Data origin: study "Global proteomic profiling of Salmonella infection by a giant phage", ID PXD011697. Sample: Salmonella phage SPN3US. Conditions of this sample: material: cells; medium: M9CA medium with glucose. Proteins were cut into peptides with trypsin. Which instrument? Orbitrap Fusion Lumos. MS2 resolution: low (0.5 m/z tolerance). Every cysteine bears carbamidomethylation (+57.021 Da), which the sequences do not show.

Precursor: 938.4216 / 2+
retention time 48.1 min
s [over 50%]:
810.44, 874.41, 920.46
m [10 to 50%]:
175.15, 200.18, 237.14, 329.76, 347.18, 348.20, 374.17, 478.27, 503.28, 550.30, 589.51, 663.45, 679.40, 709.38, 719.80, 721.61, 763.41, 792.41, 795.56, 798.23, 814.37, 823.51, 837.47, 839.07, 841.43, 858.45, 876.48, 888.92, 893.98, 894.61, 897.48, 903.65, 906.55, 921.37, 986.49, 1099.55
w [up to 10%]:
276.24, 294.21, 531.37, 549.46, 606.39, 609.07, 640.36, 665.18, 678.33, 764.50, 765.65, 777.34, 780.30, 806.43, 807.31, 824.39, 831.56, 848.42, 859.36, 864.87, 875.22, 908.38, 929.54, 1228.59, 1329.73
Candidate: AQM[Oxidation]EATELQW[Dioxidation]HEAQR (prob. 90%)
Backbone bonds with an ion: 11 of 14 | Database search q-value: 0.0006 | Neutral mass: 1874.829 Da
Fragment annotation: y8+ (1099.55); y7+ (986.49); b2+ (200.18); y3+ (374.17); y1+ (175.15); y13++ (839.07); y8++ (550.30); y6-NH3+ (841.43); y6+ (858.45); y4+ (503.28); b3+ (347.18); y9+ (1228.59); b7+ (777.34); prec-H2O++ (929.54); y12++ (765.65); y10+ (1329.73); y5+ (640.36)